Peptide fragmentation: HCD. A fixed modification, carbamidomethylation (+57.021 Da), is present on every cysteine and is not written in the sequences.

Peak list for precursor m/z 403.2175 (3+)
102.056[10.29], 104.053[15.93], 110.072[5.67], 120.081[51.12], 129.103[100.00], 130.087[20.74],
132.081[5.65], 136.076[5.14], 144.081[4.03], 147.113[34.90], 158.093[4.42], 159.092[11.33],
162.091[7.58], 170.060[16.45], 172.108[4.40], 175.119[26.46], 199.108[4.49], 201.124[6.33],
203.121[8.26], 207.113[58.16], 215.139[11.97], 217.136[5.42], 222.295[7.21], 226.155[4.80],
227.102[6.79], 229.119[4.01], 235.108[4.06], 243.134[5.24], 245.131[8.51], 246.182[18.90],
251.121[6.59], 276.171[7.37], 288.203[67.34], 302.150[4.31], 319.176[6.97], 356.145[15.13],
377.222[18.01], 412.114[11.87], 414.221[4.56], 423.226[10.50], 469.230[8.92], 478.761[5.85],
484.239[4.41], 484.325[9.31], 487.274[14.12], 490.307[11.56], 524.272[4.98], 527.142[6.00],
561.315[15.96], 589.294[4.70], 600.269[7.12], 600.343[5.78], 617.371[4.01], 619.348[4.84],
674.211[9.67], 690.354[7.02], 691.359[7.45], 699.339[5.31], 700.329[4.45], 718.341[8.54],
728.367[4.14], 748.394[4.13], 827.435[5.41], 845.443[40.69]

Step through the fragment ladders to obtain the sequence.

Precursor m/z 403.2175, charge 3+, neutral mass 1206.631 Da.

y series from the C-terminal end, starting value H2O + H+ (19.018):
y1 147.113: +128.095 = K
y2 246.182: +99.069 = V
y3 377.222: +131.040 = M
y4 490.307: +113.085 = L/I
y5 619.348: +129.041 = E
y6 748.394: +129.046 = E
y7 845.443: +97.049 = P
Last y ion to MH+: 362.19 = residues left unassigned

With a proton (1.007) as the starting point, the b ladder from the N-terminus reads:
b2 235.108: +234.101 = perhaps A + Y, or F + S, or H + P (order unknown)
b(n) 589.294: +354.186 = residues left unassigned
b(n) 718.341: +129.047 = E

The complement of y 845.443 lies 128.09 from b 235.108: K

Sequence with mass gaps: [gap 234.101]KPEELMVK. Mass does not tell L from I, so L stands for either.

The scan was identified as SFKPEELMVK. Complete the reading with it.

234.101 Da is SF, whose residues add up to 234.100.
Peptide mass: 1206.632 Da (calculated).

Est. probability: 0.99
Assignments:
102.056	imm. E
104.053	imm. M
120.081	imm. F
129.103	y(1)-H2O
130.087	y(1)-NH3
147.113	y(1)
199.108	internal-PE-CO
207.113	a(2)
215.139	internal-EL-CO
217.136	internal-LM-CO
226.155	internal-KP
227.102	internal-PE
235.108	b(2)
243.134	internal-EL
245.131	internal-LM
246.182	y(2)
276.171	internal-FK
356.145	internal-PEE
377.222	y(3)
414.221	y(7)-H2O++
423.226	y(7)++
469.230	internal-PEEL
478.761	y(8)-NH3++
484.239	internal-KPEE
487.274	y(8)++
490.307	y(4)
589.294	b(5)
600.269	internal-PEELM
619.348	y(5)
699.339	internal-PEELMV
700.329	b(6)-H2O
718.341	b(6)
748.394	y(6)
827.435	y(7)-H2O
845.443	y(7)